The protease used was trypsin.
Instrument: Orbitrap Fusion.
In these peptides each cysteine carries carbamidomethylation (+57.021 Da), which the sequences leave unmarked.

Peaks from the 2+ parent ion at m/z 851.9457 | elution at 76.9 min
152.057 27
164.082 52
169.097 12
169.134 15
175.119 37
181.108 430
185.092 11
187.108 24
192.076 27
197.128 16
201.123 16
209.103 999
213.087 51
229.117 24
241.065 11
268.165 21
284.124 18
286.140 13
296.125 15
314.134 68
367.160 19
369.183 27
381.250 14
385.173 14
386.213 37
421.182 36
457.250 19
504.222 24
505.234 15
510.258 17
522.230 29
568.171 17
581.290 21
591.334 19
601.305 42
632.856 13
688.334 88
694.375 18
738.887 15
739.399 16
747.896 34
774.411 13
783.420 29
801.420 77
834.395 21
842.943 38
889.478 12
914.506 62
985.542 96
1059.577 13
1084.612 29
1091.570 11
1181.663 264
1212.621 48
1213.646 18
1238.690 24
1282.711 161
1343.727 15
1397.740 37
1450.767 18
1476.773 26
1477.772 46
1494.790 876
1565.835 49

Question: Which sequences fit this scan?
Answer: HAPDTPVALLSGSAPNR
Estimated confidence: almost certain
Other candidates: -

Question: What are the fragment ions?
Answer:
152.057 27 ?
164.082 52 ?
169.097 12 int. AP
169.134 15 int. PV-CO
175.119 37 y1
181.108 430 a2
185.092 11 int. PD-CO
187.108 24 ?
192.076 27 ?
197.128 16 int. PV
201.123 16 int. LS
209.103 999 b2
213.087 51 int. PD
229.117 24 ?
241.065 11 ?
268.165 21 int. PVA
284.124 18 int. APD
286.140 13 ?
296.125 15 int. PDT-H2O
314.134 68 int. PDT
367.160 19 ?
369.183 27 y3-NH3
381.250 14 int. PVAL
385.173 14 int. APDT
386.213 37 y3
421.182 36 b4
457.250 19 y4
504.222 24 b5-H2O
505.234 15 ?
510.258 17 int. PDTPV
522.230 29 b5
568.171 17 ?
581.290 21 int. PDTPVA
591.334 19 y12(2+)
601.305 42 y6
632.856 13 y13-H2O(2+)
688.334 88 y7
694.375 18 ?
738.887 15 y15-H2O(2+)
739.399 16 ?
747.896 34 y15(2+)
774.411 13 y16-H2O(2+)
783.420 29 y16(2+)
801.420 77 y8
834.395 21 ?
842.943 38 parent-H2O(2+)
889.478 12 ?
914.506 62 y9
985.542 96 y10
1059.577 13 ?
1084.612 29 y11
1091.570 11 ?
1181.663 264 y12
1212.621 48 ?
1213.646 18 ?
1238.690 24 ?
1282.711 161 y13
1343.727 15 ?
1397.740 37 y14
1450.767 18 ?
1476.773 26 y15-H2O
1477.772 46 y15-NH3
1494.790 876 y15
1565.835 49 y16

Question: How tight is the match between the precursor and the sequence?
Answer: Using the theoretical m/z of 851.9472, one obtains an error of -1.8 ppm.

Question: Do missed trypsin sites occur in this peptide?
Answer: No site was missed.

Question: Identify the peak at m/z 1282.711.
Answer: What appears at m/z 1282.711 is y13, namely the last 13 residues (TPVALLSGSAPNR), charge 1+.

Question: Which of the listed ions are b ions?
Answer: b2, b4 and b5.